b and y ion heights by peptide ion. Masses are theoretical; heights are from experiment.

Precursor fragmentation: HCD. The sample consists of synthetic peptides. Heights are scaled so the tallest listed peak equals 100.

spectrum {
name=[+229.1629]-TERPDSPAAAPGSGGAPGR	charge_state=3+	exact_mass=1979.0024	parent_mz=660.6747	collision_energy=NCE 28
{"mz": 175.119, "int": 3} = y1+
{"mz": 308.684, "int": 5} = b3++
{"mz": 329.193, "int": 3} = y3+
{"mz": 378.193, "int": 28} = y9++
{"mz": 413.712, "int": 5} = y10++
{"mz": 414.724, "int": 100} = b5++
{"mz": 449.230, "int": 1} = y11++
{"mz": 457.252, "int": 2} = y5+
{"mz": 458.240, "int": 22} = b6++
{"mz": 460.260, "int": 1} = b2+
{"mz": 514.273, "int": 3} = y6+
{"mz": 533.275, "int": 2} = y13++
{"mz": 542.285, "int": 5} = b8++
{"mz": 577.804, "int": 17} = b9++
{"mz": 601.305, "int": 3} = y7+
{"mz": 613.322, "int": 50} = b10++
{"mz": 658.327, "int": 5} = y8+
{"mz": 690.359, "int": 2} = b12++
{"mz": 733.875, "int": 2} = b13++
{"mz": 755.379, "int": 30} = y9+
{"mz": 760.882, "int": 2} = y17++
{"mz": 762.386, "int": 2} = b14++
{"mz": 790.897, "int": 3} = b15++
{"mz": 826.417, "int": 17} = y10+
{"mz": 828.441, "int": 2} = b5+
{"mz": 897.454, "int": 2} = y11+
{"mz": 903.453, "int": 3} = b18++
{"mz": 1065.544, "int": 6} = y13+
{"mz": 1152.576, "int": 20} = y14+
{"mz": 1154.600, "int": 4} = b9+
{"mz": 1225.637, "int": 6} = b10+
{"mz": 1364.655, "int": 1} = y16+
}

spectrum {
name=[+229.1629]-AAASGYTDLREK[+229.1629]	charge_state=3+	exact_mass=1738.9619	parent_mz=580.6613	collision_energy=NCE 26
{"mz": 301.207, "int": 1} = b1+
{"mz": 376.276, "int": 1} = y1+
{"mz": 387.755, "int": 100} = y4++
{"mz": 505.318, "int": 2} = y2+
{"mz": 587.335, "int": 1} = b5+
{"mz": 618.333, "int": 1} = b10++
{"mz": 682.854, "int": 1} = b11++
{"mz": 684.870, "int": 1} = y10++
{"mz": 720.388, "int": 4} = y11++
{"mz": 750.398, "int": 1} = b6+
{"mz": 966.473, "int": 36} = b8+
}

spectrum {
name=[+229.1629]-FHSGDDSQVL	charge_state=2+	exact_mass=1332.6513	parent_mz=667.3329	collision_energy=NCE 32
{"mz": 132.102, "int": 3} = y1+
{"mz": 231.170, "int": 10} = y2+
{"mz": 377.239, "int": 3} = b1+
{"mz": 387.193, "int": 9} = b5++
{"mz": 444.706, "int": 44} = b6++
{"mz": 479.217, "int": 28} = y9++
{"mz": 488.222, "int": 39} = b7++
{"mz": 514.298, "int": 11} = b2+
{"mz": 552.251, "int": 100} = b8++
{"mz": 601.330, "int": 6} = b3+
{"mz": 601.786, "int": 18} = b9++
{"mz": 773.378, "int": 6} = b5+
{"mz": 888.405, "int": 13} = b6+
{"mz": 957.427, "int": 12} = y9+
{"mz": 975.437, "int": 13} = b7+
{"mz": 1103.495, "int": 14} = b8+
{"mz": 1202.564, "int": 1} = b9+
}

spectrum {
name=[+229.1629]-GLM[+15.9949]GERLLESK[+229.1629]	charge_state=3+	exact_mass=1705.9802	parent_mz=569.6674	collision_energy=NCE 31
{"mz": 287.192, "int": 8} = b1+
{"mz": 376.276, "int": 33} = y1+
{"mz": 400.276, "int": 17} = b2+
{"mz": 445.242, "int": 58} = b6++
{"mz": 463.308, "int": 100} = y2+
{"mz": 487.813, "int": 75} = y6++
{"mz": 501.784, "int": 17} = b7++
{"mz": 547.311, "int": 17} = b3+
{"mz": 558.326, "int": 17} = b8++
{"mz": 580.845, "int": 25} = y8++
{"mz": 592.350, "int": 100} = y3+
{"mz": 622.847, "int": 50} = b9++
{"mz": 654.363, "int": 8} = y9++
{"mz": 705.434, "int": 58} = y4+
{"mz": 733.375, "int": 25} = b5+
{"mz": 818.518, "int": 58} = y5+
}

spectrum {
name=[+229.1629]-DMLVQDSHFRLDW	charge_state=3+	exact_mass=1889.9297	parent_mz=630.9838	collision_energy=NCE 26
{"mz": 205.097, "int": 24} = y1+
{"mz": 320.124, "int": 13} = y2+
{"mz": 345.197, "int": 13} = b1+
{"mz": 437.222, "int": 35} = y6++
{"mz": 476.238, "int": 17} = b2+
{"mz": 480.738, "int": 70} = y7++
{"mz": 538.251, "int": 11} = y8++
{"mz": 578.287, "int": 24} = b8++
{"mz": 589.322, "int": 100} = b3+
{"mz": 602.281, "int": 11} = y9++
{"mz": 651.815, "int": 13} = y10++
{"mz": 688.390, "int": 70} = b4+
{"mz": 729.872, "int": 11} = b10++
{"mz": 736.378, "int": 46} = y5+
{"mz": 786.414, "int": 9} = b11++
{"mz": 816.449, "int": 9} = b5+
{"mz": 843.927, "int": 26} = b12++
{"mz": 873.437, "int": 20} = y6+
{"mz": 931.476, "int": 33} = b6+
{"mz": 960.469, "int": 11} = y7+
{"mz": 1018.508, "int": 15} = b7+
{"mz": 1075.496, "int": 22} = y8+
{"mz": 1203.554, "int": 4} = y9+
}

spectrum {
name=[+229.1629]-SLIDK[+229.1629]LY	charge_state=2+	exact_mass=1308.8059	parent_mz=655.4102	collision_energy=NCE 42
{"mz": 317.202, "int": 64} = b1+
{"mz": 430.286, "int": 65} = b2+
{"mz": 508.331, "int": 25} = b5++
{"mz": 543.370, "int": 31} = b3+
{"mz": 564.873, "int": 8} = b6++
{"mz": 652.423, "int": 58} = y3+
{"mz": 658.397, "int": 100} = b4+
{"mz": 767.450, "int": 20} = y4+
{"mz": 880.534, "int": 11} = y5+
{"mz": 993.618, "int": 9} = y6+
}